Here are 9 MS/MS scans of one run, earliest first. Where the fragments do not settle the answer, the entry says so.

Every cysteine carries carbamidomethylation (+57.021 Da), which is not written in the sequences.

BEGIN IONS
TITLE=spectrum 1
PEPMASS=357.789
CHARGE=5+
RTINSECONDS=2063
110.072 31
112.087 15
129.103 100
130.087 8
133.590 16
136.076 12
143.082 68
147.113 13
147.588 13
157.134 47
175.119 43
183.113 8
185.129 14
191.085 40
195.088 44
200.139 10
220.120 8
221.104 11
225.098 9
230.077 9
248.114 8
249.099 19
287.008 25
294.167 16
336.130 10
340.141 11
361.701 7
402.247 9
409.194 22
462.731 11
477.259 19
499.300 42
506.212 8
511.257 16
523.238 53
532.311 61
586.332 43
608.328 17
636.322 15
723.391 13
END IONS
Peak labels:
110.072	H immonium
112.087	R-NH3 immonium
136.076	Y immonium
147.588	b2(2+)
175.119	y1
294.167	b2
361.701	y5(2+)
409.194	b3
462.731	y7(2+)
477.259	y3-NH3
506.212	b4-NH3
511.257	y8(2+)
523.238	b4
608.328	a5
636.322	b5
Rank 1: RHDNIKPSDEVYRR [99%]
Source protein: Pre-mRNA-processing factor 39 (PRPF39, Q86UA1) | Location: 141-154 | Taxon: Homo sapiens

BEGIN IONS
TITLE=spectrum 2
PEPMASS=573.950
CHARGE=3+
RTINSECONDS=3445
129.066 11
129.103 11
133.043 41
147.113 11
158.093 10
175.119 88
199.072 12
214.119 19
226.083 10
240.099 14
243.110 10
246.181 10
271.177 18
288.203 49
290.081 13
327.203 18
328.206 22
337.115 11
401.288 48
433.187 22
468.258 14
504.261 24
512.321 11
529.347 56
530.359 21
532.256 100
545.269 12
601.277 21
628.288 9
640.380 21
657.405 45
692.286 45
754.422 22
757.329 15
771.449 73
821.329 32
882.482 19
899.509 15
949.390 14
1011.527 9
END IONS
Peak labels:
133.043	C(cam) immonium
158.093	y1-NH3
175.119	y1
243.110	internal-QN
271.177	y2-NH3
288.203	y2
290.081	internal-CE
401.288	y3
433.187	b3
468.258	b4-CH4SO
504.261	a4
512.321	y4-NH3
529.347	y4
532.256	b4
628.288	b5-CH4SO
640.380	y5-NH3
657.405	y5
692.286	b5
754.422	y6-NH3
757.329	b6-CH4SO
771.449	y6
821.329	b6
882.482	y7-NH3
899.509	y7
949.390	b7
1011.527	y8-NH3
Rank 1: M[+15.9949]REVCEQNQQLLR [99%]
Source protein: Chromosome-associated kinesin KIF4A (KIF4A, O95239) | Location: 973-985 | Taxon: Homo sapiens

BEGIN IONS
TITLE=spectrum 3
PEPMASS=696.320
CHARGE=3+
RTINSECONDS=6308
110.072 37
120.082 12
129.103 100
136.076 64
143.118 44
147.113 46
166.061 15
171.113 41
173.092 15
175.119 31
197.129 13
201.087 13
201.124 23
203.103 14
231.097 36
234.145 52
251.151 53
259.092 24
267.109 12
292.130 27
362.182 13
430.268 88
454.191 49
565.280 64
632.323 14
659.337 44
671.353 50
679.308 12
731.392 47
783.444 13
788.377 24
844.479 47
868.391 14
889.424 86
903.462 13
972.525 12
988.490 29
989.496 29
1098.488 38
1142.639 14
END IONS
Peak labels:
110.072	H immonium
129.103	y1-H2O
143.118	a2
147.113	y1
171.113	b2
234.145	y2
430.268	y4
659.337	y6
788.377	y7
868.391	b8
889.424	y8
988.490	y9
989.496	y9 isotope
1098.488	b10
Rank 1: AVSMHEVNTEVTENDPVSK with an M+1 precursor [85%]; alternatively anything else [15%]
Source protein: Sodium/calcium exchanger 1 (SLC8A1, P32418) | Location: 390-408 | Taxon: Homo sapiens

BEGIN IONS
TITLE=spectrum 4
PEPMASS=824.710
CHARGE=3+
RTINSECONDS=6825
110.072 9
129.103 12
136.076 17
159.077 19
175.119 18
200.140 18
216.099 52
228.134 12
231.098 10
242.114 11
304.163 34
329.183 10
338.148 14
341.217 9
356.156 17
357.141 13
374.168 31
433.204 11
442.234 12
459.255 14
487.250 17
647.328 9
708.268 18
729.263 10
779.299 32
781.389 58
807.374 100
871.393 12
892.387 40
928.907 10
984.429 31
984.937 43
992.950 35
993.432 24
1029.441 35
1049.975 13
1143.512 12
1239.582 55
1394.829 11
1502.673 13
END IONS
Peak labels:
110.072	H immonium
159.077	b2
175.119	y1
200.140	internal-NI-CO
216.099	internal-TN
228.134	internal-NI
231.098	internal-TE
242.114	b3-H2O
304.163	y2
329.183	internal-TNI
356.156	b4-H2O
357.141	b4-NH3
374.168	b4
433.204	y3
459.255	a5
487.250	b5
708.268	y5
779.299	y6
871.393	y15(2+)
892.387	y7
928.907	y16(2+)
984.429	y17-NH3(2+)
984.937	y17-NH3(2+) isotope
992.950	y17(2+)
1029.441	y8
1239.582	y10
Rank 1: ASTNIQDTEGNTPLHLACDEER with an M+1 precursor [70%]; alternatively ASTNIQ[+0.9840]DTEGNTPLHLACDEER [15%]
Source protein: 26S proteasome non-ATPase regulatory subunit 10 (PSMD10, O75832) | Location: 163-184 | Taxon: Homo sapiens

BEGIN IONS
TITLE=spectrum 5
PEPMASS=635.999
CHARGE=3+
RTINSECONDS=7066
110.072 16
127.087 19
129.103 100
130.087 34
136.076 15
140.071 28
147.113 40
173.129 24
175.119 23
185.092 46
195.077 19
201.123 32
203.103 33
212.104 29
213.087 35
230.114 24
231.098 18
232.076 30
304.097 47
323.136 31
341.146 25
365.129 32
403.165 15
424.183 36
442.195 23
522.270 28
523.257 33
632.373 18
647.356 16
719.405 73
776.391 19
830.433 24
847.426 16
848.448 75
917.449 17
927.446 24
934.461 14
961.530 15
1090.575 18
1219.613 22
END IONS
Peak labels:
129.103	y1-H2O
130.087	y1-NH3
147.113	y1
173.129	internal-TV-CO
201.123	internal-TV
203.103	a2
212.104	internal-TQ-H2O
213.087	b2-H2O
230.114	internal-TQ
231.098	b2
341.146	b3-H2O
442.195	b4-H2O
632.373	y5
719.405	y6
830.433	y7-H2O
848.448	y7
927.446	b8-H2O
961.530	y8
1090.575	y9
1219.613	y10
Rank 1: ETQTVKEELESLRSEK [99%]
Source protein: GRIP and coiled-coil domain-containing protein 2 (GCC2, Q8IWJ2) | Location: 987-1002 | Taxon: Homo sapiens

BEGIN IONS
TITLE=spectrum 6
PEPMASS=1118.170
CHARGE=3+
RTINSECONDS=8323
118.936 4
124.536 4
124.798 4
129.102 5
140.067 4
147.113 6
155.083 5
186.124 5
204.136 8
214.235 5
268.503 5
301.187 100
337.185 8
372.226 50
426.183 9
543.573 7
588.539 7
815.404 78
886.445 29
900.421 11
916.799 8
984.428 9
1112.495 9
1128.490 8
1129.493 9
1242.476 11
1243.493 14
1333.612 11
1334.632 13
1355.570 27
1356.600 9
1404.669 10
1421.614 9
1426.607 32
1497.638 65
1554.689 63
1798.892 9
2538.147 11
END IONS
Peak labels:
129.102	y1-H2O
147.113	y1
155.083	internal-PG
186.124	y2-H2O
204.136	y2
301.187	y3
372.226	y4
815.404	y8
886.445	y9
1112.495	precursor-NH3(3+)
1242.476	b12
1333.612	y13
1355.570	b13
1404.669	y14
1426.607	b14
1497.638	b15
1554.689	b16
2538.147	b26
Rank 1: [-17.0265]-QDPGTDRTEDSGLAAGPPEAAGENFAPCSVAPGK [90%]
Source protein: FLYWCH family member 2 (FLYWCH2, Q96CP2) | Location: 105-138 | Taxon: Homo sapiens

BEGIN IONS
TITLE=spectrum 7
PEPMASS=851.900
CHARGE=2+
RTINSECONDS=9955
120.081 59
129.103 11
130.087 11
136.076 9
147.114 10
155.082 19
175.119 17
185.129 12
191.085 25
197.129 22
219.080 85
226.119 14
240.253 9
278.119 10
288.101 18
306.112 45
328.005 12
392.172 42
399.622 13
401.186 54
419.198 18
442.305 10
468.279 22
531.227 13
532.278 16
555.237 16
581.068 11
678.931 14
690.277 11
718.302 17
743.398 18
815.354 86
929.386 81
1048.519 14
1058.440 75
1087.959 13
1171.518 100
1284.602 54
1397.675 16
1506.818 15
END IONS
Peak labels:
136.076	Y immonium
155.082	b2-CH4SO
175.119	y1
191.085	a2
219.080	b2
278.119	a3
288.101	b3-H2O
306.112	b3
392.172	y3
401.186	b4-H2O
419.198	b4
468.279	b5-CH4SO
532.278	b5
555.237	y4
718.302	y5
815.354	y6
929.386	y7
1058.440	y8
1171.518	y9
1284.602	y10
1397.675	y11
Rank 1: M[+15.9949]ASLLLENPYYGCR [99%]
Source protein: Protein ABHD18 (ABHD18, Q0P651) | Location: 138-151 | Taxon: Homo sapiens

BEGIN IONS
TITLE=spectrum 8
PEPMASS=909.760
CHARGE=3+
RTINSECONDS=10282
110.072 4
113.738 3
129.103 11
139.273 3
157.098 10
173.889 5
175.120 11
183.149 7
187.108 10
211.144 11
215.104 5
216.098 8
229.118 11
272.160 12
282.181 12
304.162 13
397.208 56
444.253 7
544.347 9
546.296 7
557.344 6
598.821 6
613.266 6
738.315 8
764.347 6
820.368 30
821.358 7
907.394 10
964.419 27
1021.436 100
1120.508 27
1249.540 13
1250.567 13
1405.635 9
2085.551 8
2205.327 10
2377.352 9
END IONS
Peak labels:
129.103	internal-VG-CO
157.098	internal-VG
175.120	y1
183.149	internal-PL-CO
187.108	a2
211.144	internal-PL
215.104	b2
229.118	internal-LD
282.181	internal-PLA
304.162	y2
397.208	internal-PLAD
546.296	y4
820.368	y7
907.394	y8
964.419	y9
1021.436	y10
1120.508	y11
1249.540	y12
1405.635	y14
Rank 1: DVPLADPGLDNDVGVEVGGSGGCLEER with an M+1 precursor [90%]
Source protein: Mid1-interacting protein 1 (MID1IP1, Q9NPA3) | Location: 40-66 | Taxon: Homo sapiens

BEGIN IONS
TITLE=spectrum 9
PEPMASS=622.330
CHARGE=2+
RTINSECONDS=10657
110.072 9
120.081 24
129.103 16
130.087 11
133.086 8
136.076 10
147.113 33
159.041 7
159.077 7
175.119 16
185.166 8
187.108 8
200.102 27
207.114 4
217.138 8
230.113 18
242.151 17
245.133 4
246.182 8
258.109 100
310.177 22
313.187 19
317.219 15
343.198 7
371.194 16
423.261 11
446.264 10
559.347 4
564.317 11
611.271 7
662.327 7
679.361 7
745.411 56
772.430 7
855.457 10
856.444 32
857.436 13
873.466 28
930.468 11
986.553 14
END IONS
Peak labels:
129.103	y1-H2O
130.087	y1-NH3
147.113	y1
159.041	b1
230.113	a2
242.151	internal-LQ
246.182	y2
258.109	b2
317.219	y3
343.198	a3
371.194	b3
446.264	y4
559.347	y5
745.411	y7
855.457	y8-H2O
856.444	y8-NH3
873.466	y8
986.553	y9
Rank 1: [+43.0058]-DVLQGELEAVK [99%]
Source protein: C-Jun-amino-terminal kinase-interacting protein 4 (SPAG9, O60271) | Location: 446-456 | Taxon: Homo sapiens

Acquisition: Organism(s): Homo sapiens. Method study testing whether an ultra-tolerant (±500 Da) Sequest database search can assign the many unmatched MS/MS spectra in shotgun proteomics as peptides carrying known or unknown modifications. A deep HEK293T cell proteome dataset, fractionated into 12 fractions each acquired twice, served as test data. The sample: strain: HEK293T; material: cells; method: Q Exactive, data-dependent MS/MS. Protease for the digest: trypsin. The spectra were recorded with HCD fragmentation.